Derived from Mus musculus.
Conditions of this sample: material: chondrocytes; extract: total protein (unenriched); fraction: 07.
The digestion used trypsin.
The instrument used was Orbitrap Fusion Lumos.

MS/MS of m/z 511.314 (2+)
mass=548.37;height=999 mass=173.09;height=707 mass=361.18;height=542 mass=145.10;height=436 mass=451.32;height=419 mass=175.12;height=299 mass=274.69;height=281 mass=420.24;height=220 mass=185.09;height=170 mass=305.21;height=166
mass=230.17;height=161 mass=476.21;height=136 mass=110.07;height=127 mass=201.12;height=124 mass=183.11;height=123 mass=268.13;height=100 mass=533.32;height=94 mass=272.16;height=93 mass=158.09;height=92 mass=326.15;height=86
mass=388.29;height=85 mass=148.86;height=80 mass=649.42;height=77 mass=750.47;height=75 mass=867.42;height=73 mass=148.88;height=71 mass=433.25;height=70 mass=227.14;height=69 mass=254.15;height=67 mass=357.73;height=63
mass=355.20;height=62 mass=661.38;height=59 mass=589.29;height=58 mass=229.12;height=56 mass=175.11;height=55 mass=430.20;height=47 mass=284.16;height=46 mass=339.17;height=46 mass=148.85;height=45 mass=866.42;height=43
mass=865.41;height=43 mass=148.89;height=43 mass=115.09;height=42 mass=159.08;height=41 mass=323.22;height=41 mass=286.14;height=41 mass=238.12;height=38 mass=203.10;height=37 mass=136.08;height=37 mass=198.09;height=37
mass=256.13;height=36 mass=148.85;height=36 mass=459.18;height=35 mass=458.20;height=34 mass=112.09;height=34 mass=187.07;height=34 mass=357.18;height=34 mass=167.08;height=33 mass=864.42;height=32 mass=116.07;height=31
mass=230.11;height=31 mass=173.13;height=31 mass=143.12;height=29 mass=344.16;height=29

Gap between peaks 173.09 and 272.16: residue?
The two peaks differ by 99.07; this matches valine (V), residue mass 99.07.

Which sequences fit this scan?
- TAVTTPK[TMTpro] 0.95

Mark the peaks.
m/z 145.10: a2
m/z 173.09: b2
m/z 254.15: b3-H2O
m/z 272.16: b3
m/z 305.21: intact tag
m/z 355.20: b4-H2O
m/z 451.32: y1
m/z 548.37: y2
m/z 649.42: y3
m/z 750.47: y4

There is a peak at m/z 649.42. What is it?
m/z 649.42 is due to y3, that is, the last 3 residues (TPK), charge 1+.

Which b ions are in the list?
b2 and b3.